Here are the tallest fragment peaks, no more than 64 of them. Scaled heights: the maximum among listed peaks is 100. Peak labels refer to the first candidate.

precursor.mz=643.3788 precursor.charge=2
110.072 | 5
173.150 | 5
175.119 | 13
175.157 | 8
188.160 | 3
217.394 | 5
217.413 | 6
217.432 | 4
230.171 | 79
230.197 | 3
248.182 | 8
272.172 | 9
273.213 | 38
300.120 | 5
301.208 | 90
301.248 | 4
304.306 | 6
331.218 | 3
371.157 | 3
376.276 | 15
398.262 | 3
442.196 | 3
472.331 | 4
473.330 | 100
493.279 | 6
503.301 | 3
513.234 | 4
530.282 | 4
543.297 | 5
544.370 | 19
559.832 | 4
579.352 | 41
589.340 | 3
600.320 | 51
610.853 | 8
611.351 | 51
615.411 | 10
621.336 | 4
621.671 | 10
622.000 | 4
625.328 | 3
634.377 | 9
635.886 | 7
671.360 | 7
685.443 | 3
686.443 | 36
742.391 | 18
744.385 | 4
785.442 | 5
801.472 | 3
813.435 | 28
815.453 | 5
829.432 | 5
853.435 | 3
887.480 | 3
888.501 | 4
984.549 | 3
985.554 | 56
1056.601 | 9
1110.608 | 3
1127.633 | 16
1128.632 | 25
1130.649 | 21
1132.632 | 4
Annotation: [(376.276, "y1"), (473.330, "y2"), (544.370, "y3"), (615.411, "y4"), (686.443, "y5"), (801.472, "y6"), (888.501, "y7"), (985.554, "y8"), (493.279, "y8++"), (301.208, "b1"), (398.262, "b2"), (600.320, "b4"), (671.360, "b5"), (742.391, "b6"), (813.435, "b7"), (273.213, "a1"), (785.442, "a7"), (634.377, "p-H2O++"), (300.120, "int PSD"), (371.157, "int PSDA"), (442.196, "int PSDAA"), (513.234, "int PSDAAA"), (230.171, "intact tag")]
Suggested sequence: [TMT6plex]-APSDAAAPK[TMT6plex]
Estimated confidence: 99%
Molecular formula: C51[13C]8H98N12[15N]2O17 | Monoisotopic mass: 1284.7443 Da | Precursor error: -1.0 ppm | Intensity explained: 64% | Protein match: DNA topoisomerase 2 (Top2b, A0A8I5Y7L4) | Protein positions: 1486-1494 | Taxon: Rattus norvegicus | Neutral mass: 1284.743 Da | Residues whose order the peaks leave open: none

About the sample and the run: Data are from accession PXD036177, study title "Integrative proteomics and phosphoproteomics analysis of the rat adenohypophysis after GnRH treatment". The sample originates from Rattus norvegicus. Conditions of this sample: material: adenohypophysis; multiplexed conditions: negative control and GnRH (gonadorelin) treated. Digestion of the proteins employed trypsin. The measurements used Q Exactive HF as the mass spectrometer and HCD for fragmentation.